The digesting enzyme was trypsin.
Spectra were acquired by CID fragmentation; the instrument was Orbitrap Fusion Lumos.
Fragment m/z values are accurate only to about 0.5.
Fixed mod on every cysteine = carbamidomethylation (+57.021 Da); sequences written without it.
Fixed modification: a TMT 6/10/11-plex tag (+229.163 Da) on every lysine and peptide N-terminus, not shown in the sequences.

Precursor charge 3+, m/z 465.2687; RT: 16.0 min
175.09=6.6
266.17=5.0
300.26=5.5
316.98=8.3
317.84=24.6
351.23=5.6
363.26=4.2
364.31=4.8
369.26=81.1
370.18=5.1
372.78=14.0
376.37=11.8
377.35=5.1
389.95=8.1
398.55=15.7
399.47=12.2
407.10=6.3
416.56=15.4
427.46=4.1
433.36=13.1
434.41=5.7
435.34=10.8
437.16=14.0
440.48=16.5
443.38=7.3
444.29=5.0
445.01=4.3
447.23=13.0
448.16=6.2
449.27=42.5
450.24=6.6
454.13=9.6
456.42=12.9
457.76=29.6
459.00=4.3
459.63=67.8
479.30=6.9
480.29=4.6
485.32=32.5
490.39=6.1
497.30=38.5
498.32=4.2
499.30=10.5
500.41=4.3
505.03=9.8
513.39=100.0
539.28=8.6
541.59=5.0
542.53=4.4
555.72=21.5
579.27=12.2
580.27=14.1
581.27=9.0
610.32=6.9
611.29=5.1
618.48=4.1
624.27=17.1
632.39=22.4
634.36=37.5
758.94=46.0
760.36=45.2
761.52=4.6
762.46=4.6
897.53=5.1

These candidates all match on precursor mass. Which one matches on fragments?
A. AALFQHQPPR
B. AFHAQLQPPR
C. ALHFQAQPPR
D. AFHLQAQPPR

The answer is A, AALFQHQPPR. Matches among the b and y ions: 13 for A, 8 for B, 8 for C and 8 for D.

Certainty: 99%
Peak identities:
  513.39 b7 2+
  369.26 y3
  459.63 parent-H2O 3+
  760.36 b5
  449.27 b6 2+
  497.30 y4
  634.36 y5
  485.32 b3
  317.84 y5 2+
  632.39 b4
  440.48 b6-H2O 2+
  610.32 b9 2+
  479.30 y4-H2O
  175.09 y1
  351.23 y3-H2O
  370.18 y3 13C
  897.53 b6
  762.46 y6
  761.52 b5 13C
  498.32 y4 13C